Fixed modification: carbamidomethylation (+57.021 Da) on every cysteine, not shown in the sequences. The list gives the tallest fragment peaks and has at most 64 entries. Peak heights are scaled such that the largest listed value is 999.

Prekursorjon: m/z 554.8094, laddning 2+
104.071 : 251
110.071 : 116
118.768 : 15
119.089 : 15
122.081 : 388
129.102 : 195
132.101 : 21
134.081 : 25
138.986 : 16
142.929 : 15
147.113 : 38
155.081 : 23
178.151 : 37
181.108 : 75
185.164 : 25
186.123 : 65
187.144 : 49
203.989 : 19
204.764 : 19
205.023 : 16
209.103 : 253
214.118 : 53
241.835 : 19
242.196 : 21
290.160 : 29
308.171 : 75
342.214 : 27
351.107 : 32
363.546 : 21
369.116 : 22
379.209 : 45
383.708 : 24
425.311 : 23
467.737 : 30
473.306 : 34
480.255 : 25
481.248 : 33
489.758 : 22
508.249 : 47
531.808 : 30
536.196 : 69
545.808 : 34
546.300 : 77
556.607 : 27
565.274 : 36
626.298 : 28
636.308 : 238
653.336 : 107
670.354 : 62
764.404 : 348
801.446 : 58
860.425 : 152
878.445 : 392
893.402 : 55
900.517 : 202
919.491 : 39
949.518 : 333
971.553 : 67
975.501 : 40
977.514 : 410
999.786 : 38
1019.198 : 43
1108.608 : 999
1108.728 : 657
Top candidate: HAVAEGAKNVL, probability 99%
Modified residues: none; Monoisotopic mass: 1107.6037 Da; Mass error: +0.5 ppm; Intensity explained: 60%; Cleavages seen: 10 of 10; Order taken from the database: none
Identified fragments:
ion	m/z
imm(H)	110.071
y1	132.101
a2	181.108
int NV-CO	186.123
b2	209.103
int NV	214.118
b3-H2O	290.160
b3	308.171
int KNV	342.214
b4	379.209
y4	473.306
b10-H2O²⁺	480.255
b5	508.249
prec-H2O²⁺	545.808
prec-NH3²⁺	546.300
b6	565.274
b7	636.308
b8	764.404
y8	801.446
b9	878.445
y9	900.517
a10	949.518
y10	971.553
b10	977.514
prec	1108.608

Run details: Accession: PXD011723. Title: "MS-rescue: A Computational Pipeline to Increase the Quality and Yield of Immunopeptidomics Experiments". The sample is from Homo sapiens. Recorded for this sample: strain: Jurkat; material: cells; health: T-cell acute lymphoblastic leukemia; treatment: lysis with sodium deoxycholate; dose: 0.25% (w/v); extract: HLA class I immunoprecipitation (W6/32); fraction: pooled odd fractions. The experiment did not involve protease digestion of the sample. These spectra were measured on Orbitrap Fusion Lumos.